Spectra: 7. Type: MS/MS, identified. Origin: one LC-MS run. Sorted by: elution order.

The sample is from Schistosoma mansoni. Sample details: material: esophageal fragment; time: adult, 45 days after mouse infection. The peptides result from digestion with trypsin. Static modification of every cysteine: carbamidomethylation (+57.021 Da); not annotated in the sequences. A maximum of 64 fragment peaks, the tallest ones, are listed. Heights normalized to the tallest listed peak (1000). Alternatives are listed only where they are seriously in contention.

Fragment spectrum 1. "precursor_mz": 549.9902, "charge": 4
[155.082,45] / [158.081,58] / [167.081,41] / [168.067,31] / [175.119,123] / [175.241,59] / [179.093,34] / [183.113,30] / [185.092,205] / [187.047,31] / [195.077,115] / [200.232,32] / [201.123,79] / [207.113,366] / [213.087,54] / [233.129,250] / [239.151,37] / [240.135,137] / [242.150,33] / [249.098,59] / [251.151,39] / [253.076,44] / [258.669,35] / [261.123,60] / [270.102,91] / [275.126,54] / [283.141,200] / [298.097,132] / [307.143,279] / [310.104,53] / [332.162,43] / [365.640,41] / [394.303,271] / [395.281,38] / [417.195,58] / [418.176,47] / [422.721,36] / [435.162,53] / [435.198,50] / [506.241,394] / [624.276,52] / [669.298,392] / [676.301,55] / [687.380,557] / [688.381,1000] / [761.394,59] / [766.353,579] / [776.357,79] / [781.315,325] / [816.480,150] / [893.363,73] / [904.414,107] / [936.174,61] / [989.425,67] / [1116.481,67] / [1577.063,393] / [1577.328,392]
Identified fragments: 307.143: y2 +CK, 435.198: y3 +Q, 506.241: y4 +A, 669.298: y5 +Y, 766.353: y6 +P, 893.363: b7, 418.176: y3-NH3, 213.087: b2-H2O, 1116.481: b9-H2O, 332.162: int(PYA)
Rank 1: ETDLCHHIQCHPYAQCK (fairly confident)
Share of listed intensity explained: 24%

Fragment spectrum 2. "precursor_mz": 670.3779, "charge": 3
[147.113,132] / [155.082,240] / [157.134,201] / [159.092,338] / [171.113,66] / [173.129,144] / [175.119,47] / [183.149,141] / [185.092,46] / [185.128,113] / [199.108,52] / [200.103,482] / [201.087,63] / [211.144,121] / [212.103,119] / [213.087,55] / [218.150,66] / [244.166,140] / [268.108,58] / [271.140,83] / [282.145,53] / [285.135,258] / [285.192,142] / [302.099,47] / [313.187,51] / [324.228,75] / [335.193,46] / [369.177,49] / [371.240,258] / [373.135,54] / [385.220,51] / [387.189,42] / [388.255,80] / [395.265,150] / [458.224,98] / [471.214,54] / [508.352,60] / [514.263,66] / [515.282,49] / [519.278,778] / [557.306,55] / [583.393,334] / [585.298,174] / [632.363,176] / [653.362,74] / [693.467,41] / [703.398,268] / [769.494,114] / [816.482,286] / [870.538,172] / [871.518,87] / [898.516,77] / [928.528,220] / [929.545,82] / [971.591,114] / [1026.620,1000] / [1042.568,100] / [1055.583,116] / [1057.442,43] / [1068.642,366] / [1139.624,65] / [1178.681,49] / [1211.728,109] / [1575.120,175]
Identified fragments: 147.113: y1 +K, 335.193: y3 +ST, 519.278: y5 +PS, 632.363: y6 +L, 703.398: y7 +A, 816.482: y8 +I, 1026.620: y10 +PI, 1211.728: y12 +GK, 200.103: b3 +GAA, 313.187: b4 +I, 285.192: a4, 302.099: int(EDG), 324.228: int(PII), 373.135: int(AEDG), 395.265: int(PIIA), 508.352: int(PIIAL)
Rank 1: GAAIAEDGLGKPIIALPSSTK (confident)
Share of listed intensity explained: 41%
Protein: Acetyl-CoA hydrolase (G4V5J1)
Likely co-fragmented peptide: GTLPTTSVPVVLR (2+), giving 175.119: y1, 583.393: y5, 769.494: y7, 870.538: y8, 971.591: y9, 1068.642: y10

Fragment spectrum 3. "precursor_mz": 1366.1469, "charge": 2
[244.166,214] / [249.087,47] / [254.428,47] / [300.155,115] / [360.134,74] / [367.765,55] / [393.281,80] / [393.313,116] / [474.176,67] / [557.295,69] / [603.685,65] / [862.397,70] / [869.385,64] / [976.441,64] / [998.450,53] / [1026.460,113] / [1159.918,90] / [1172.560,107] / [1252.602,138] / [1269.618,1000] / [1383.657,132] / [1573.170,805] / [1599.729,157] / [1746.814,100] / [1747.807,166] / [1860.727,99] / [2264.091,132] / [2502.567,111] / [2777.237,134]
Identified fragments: 244.166: y2 +PK, 862.397: y7, 976.441: y8 +N, 1172.560: y10 +PV, 1269.618: y11 +P, 1383.657: y12 +N, 1599.729: y14 +TD, 1746.814: y15 +F, 300.155: b3 +ALD, 1252.602: y11-NH3, 869.385: b8-NH3, 360.134: int(CQA), 474.176: int(NCQA), 1747.807: y15 M+1
Rank 1: ALDLNCQAVFTDNPPVNNNDQFPK (fairly confident)
Share of listed intensity explained: 55%

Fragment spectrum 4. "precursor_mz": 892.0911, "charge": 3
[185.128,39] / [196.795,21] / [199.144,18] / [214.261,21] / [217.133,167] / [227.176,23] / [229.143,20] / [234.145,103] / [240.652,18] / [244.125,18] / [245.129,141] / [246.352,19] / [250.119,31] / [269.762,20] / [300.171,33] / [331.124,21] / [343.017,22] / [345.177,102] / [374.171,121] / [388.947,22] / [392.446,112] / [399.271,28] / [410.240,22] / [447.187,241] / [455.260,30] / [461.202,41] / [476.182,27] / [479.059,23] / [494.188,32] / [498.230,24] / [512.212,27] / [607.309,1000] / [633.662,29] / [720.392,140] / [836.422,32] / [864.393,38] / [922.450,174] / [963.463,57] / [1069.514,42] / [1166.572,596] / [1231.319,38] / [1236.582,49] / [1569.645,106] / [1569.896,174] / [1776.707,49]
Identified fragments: 234.145: y2 +SK, 607.309: y5 +PFE, 720.392: y6 +I, 922.450: y8 +SD, 1069.514: y9 +F, 1166.572: y10 +P, 185.128: b2 +AL, 864.393: b7, 963.463: b8 +V, 1236.582: b11 +VSS, 345.177: y3-H2O, 199.144: int(VV), 217.133: int(PF-CO), 245.129: int(PF), 300.171: int(LW), 331.124: int(SEN), 374.171: int(PFE), 447.187: int(PFSD), 461.202: int(PFES), 494.188: int(SENY)
Rank 1: ALWSENYVVSSGNTPFSDIPFESK (fairly confident)
Share of listed intensity explained: 77%
Protein: 4'-phosphopantetheine phosphatase (G4VQ30)

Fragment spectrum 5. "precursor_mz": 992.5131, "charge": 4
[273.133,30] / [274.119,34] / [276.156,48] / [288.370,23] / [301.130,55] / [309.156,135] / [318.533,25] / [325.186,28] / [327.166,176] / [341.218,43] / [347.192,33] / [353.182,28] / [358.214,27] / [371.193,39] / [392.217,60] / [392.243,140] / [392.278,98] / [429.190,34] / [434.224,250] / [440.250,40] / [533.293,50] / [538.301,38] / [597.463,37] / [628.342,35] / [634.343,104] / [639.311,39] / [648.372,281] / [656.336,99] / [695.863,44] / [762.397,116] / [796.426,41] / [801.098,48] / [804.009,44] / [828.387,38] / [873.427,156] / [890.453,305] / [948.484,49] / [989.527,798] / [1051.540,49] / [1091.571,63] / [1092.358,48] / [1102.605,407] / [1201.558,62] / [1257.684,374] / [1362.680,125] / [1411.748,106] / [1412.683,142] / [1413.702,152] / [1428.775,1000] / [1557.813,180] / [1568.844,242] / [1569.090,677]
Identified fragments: 276.156: y2 +EK, 347.192: y3 +A, 434.224: y4 +S, 533.293: y5 +V, 634.343: y6 +T, 762.397: y7 +Q, 890.453: y8 +Q, 989.527: y9 +V, 1102.605: y10 +I, 1428.775: y13 +PTQ, 1557.813: y14 +E, 656.336: b6, 828.387: b8 +GD, 1412.683: b13, 309.156: y6-NH3²⁺, 873.427: y8-NH3, 1411.748: y13-NH3, 639.311: b6-NH3, 628.342: a6, 274.119: int(SW), 327.166: int(PTQ), 341.218: int(VIQ), 371.193: int(AAVE), 440.250: int(PTQI)
Rank 1: KLNNADGDEKDLVIQAAVESWIEPTQIVQQTVSAEK (fairly confident)
Share of listed intensity explained: 60%

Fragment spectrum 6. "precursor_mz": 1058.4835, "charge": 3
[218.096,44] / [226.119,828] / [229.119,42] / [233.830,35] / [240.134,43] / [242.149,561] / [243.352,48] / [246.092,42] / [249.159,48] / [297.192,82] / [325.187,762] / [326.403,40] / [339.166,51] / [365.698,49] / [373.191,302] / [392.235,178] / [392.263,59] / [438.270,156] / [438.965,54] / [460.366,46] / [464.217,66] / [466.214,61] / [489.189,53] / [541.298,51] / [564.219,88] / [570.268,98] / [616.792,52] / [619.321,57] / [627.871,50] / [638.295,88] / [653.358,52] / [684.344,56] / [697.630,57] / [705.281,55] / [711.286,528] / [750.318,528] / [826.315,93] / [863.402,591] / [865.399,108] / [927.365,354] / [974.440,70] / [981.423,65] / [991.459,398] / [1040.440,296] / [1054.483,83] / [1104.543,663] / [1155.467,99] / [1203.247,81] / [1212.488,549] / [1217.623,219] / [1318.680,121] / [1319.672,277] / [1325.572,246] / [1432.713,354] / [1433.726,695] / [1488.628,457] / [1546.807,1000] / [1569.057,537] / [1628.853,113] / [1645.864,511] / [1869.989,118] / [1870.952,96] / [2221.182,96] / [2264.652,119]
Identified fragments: 564.219: y4, 711.286: y5 +F, 826.315: y6 +D, 927.365: y7 +T, 1040.440: y8 +L, 1155.467: y9 +D, 1212.488: y10 +G, 1325.572: y11 +L, 1488.628: y12 +Y, 242.149: b2 +LQ, 373.191: b3 +M, 339.166: int(PGPS)
Rank 1: LQMPGPSPAMSLSESTAYLGDLTDFCNDR (fairly confident)
Share of listed intensity explained: 26%
Protein: PH domain-containing protein (G4VRK9)
Likely co-fragmented peptide: NMPQVLNTLLQLGTECQR (2+), giving 246.092: b2, 570.268: b5, 750.318: y6, 863.402: y7, 991.459: y8, 1104.543: y9, 1217.623: y10, 1318.680: y11, 1432.713: y12, 1869.989: y16

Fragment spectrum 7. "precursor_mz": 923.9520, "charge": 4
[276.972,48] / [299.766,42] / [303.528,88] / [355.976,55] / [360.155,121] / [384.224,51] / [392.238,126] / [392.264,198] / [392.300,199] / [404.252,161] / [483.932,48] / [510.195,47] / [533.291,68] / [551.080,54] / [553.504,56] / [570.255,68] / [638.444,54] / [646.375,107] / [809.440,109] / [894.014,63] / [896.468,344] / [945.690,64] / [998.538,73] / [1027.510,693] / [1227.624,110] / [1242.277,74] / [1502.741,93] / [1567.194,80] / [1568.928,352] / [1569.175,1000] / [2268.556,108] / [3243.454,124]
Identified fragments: 404.252: y4, 533.291: y5 +E, 646.375: y6 +I, 809.440: y7 +Y, 896.468: y8 +S, 1027.510: y9 +M, 1227.624: y11 +TV, 1502.741: y13 +FQ, 384.224: b4, 360.155: int(PFD), 510.195: int(DEHQ)
Rank 1: IVGNPFDLNTTQGPQVDEHQFQTVMSYIESGIK (fairly confident)
Share of listed intensity explained: 39%
Protein: Putative aldehyde dehydrogenase (G4VN20)